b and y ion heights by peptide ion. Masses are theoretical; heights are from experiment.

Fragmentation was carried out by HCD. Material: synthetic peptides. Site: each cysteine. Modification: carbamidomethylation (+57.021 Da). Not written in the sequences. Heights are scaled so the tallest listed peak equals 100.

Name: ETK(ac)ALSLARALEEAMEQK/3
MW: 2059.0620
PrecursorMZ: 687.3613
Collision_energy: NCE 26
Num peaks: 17
147.113 1 y1
231.098 1 b2
275.171 4 y2
401.203 3 b3
404.214 1 y3
535.254 2 y4
602.803 6 y10++
606.292 4 y5
638.322 16 y11++
694.864 21 y12++
735.334 6 y6
738.380 100 y13++
794.922 83 y14++
830.440 96 y15++
864.377 10 y7
915.493 25 y16++
1048.498 2 y9

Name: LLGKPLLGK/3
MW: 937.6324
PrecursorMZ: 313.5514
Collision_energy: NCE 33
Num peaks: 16
147.113 23 y1
204.134 58 y2
227.175 4 b2
264.181 12 y5++
317.218 73 y3
328.229 1 y6++
356.739 1 y7++
368.260 5 b7++
412.292 3 b4
413.281 2 y8++
430.302 20 y4
509.345 16 b5
527.355 100 y5
622.429 2 b6
655.450 3 y6
712.472 15 y7

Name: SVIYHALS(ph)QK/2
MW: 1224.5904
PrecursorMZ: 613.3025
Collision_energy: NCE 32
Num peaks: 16
147.113 24 y1
187.108 100 b2
275.171 8 y2
300.192 54 b3
382.179 3 y6++
442.170 7 y3
463.255 9 b4
463.710 4 y7++
520.252 6 y8++
600.314 17 b5
626.291 9 y5
671.351 19 b6
763.350 14 y6
784.435 9 b7
926.413 15 y7
1039.497 9 y8

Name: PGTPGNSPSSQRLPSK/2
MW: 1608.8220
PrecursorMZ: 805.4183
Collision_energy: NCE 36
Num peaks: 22
147.113 3 y1
155.081 51 b2
234.145 3 y2
256.129 34 b3
331.198 31 y3
444.282 7 y4
500.283 8 y9++
543.799 4 y10++
600.383 4 y5
611.278 3 b7
629.331 4 y12++
677.857 78 y13++
728.381 8 y14++
756.892 3 y15++
815.473 7 y7
902.505 14 y8
999.558 100 y9
1086.590 41 y10
1166.555 4 b12
1200.633 15 y11
1257.655 18 y12
1354.707 43 y13

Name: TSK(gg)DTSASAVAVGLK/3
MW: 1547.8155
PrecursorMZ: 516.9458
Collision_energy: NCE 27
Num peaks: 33
147.113 7 y1
189.087 14 b2
260.197 4 y2
293.700 11 y6++
317.218 23 y3
324.153 1 b5++
329.218 4 y7++
367.669 5 b6++
372.734 10 y8++
403.188 9 b7++
408.253 1 y9++
416.287 29 y4
431.225 4 b3
446.704 11 b8++
482.223 8 b9++
487.324 91 y5
531.757 5 b10++
546.252 10 b4
567.275 1 b11++
586.392 100 y6
647.299 7 b5
657.429 57 y7
680.875 11 y13++
724.391 5 y14++
734.332 16 b6
744.461 81 y8
805.369 17 b7
815.499 16 y9
892.401 6 b8
902.531 4 y10
963.438 14 b9
1003.578 2 y11
1133.543 1 b11

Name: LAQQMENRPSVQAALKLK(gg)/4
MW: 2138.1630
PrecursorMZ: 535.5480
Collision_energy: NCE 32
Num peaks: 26
185.128 82 b2
261.156 45 y1
308.213 6 y4++
313.187 41 b3
343.732 3 y5++
374.240 67 y2
441.246 29 b4
486.240 18 b8++
502.335 65 y3
572.286 12 b5
578.282 48 b10++
615.419 100 y4
627.817 32 b11++
662.907 16 y11++
686.456 72 y5
719.928 29 y12++
757.493 84 y6
784.449 46 y13++
815.372 7 b7
849.970 49 y14++
883.473 5 b16++
913.999 24 y15++
971.473 16 b8
1155.557 5 b10
1168.705 3 y10
1254.626 7 b11

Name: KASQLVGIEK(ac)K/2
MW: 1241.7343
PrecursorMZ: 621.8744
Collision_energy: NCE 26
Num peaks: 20
147.113 34 y1
200.139 21 b2
287.171 3 b3
317.218 68 y2
415.230 4 b4
446.261 28 y3
528.314 19 b5
548.822 3 b10++
559.345 8 y4
616.366 100 y5
627.382 50 b6
684.404 8 b7
715.435 56 y6
797.488 32 b8
828.519 37 y7
926.531 48 b9
956.578 12 y8
1043.609 74 y9
1096.636 40 b10
1114.647 65 y10

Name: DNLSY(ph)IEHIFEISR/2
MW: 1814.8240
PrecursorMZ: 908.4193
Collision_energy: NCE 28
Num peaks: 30
175.119 15 y1
230.077 79 b2
262.151 34 y2
343.161 39 b3
375.235 30 y3
430.193 15 b4
451.248 5 y7++
504.278 30 y4
515.769 2 y8++
572.311 2 y9++
651.346 100 y5
673.223 13 b5
693.826 29 y10++
737.342 88 y11++
764.430 59 y6
786.307 13 b6
793.884 71 y12++
850.906 65 y13++
901.489 87 y7
915.350 10 b7
1030.532 90 y8
1052.408 36 b8
1143.616 73 y9
1165.493 39 b9
1312.561 14 b10
1386.645 35 y10
1441.604 20 b11
1473.677 55 y11
1554.688 16 b12
1586.761 6 y12